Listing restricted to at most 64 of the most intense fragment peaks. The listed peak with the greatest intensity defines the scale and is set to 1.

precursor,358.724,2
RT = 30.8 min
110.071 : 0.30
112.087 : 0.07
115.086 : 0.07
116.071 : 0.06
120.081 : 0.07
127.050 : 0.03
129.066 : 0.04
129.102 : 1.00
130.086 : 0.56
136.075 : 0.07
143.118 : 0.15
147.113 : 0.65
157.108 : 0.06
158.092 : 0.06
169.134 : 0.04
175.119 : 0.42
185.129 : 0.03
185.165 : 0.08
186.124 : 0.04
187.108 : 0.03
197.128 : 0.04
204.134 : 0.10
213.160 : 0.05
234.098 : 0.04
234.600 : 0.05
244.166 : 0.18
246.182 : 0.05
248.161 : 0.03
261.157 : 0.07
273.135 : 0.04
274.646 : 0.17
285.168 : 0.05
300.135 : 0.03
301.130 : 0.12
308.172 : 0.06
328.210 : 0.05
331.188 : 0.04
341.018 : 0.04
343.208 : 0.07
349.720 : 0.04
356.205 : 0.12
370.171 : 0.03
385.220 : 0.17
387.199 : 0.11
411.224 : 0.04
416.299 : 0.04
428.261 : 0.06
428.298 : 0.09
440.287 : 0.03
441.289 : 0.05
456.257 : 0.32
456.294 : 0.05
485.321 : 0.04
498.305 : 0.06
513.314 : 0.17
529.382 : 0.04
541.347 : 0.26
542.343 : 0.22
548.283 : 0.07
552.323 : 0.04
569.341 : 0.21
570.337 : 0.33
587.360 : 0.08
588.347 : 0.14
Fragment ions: {"y1-H2O": 129.102, "y1": 147.113, "y1-NH3": 130.086, "b6": 570.337, "a6": 542.343, "b5": 513.314, "y2": 204.134, "a4": 428.298, "b3": 343.208, "imm. R-NH3": 112.087, "y3": 261.157, "b4": 456.294, "a5": 485.321, "y2-H2O": 186.124, "b6-H2O": 552.323, "parent-H2O++": 349.720, "y2-NH3": 187.108}
Sequence: RVSLGGK, 95%
Modifications: none
Molecular formula: C30H57N11O9
Monoisotopic mass: 715.4341 Da
Intensity explained: 45%
Bonds covered: 4 of 6
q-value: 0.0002
Precursor neutral mass: 715.433 Da
Residues whose order the peaks leave open: R1-S3

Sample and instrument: Proteolytic enzyme: trypsin. For these measurements the instrument was Orbitrap Exploris 480 and fragmentation was done by HCD.